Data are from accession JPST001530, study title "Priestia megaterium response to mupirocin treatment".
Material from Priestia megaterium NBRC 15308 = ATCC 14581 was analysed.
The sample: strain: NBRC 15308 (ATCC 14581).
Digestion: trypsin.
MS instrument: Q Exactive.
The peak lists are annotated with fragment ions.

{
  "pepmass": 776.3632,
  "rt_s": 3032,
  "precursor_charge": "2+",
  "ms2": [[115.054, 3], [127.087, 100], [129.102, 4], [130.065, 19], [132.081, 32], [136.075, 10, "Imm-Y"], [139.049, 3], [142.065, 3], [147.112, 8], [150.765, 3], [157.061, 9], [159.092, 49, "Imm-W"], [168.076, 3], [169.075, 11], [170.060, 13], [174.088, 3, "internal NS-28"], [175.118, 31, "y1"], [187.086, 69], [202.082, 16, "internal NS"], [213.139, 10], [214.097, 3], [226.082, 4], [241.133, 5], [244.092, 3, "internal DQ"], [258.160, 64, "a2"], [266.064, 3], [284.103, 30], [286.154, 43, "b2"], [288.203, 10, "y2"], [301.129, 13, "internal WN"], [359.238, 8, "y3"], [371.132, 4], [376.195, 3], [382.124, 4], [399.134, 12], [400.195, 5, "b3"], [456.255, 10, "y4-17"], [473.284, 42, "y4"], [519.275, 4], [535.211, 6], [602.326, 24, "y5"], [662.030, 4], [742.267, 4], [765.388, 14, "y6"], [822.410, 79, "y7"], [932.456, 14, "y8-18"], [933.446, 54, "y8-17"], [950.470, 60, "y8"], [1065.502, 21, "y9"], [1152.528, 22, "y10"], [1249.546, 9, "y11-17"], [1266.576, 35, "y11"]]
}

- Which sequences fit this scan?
  VWNSDQGYENALR (98%)

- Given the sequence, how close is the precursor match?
  Using the theoretical m/z of 776.3630, one obtains an error of +0.3 ppm.

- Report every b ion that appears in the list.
  b2 and b3.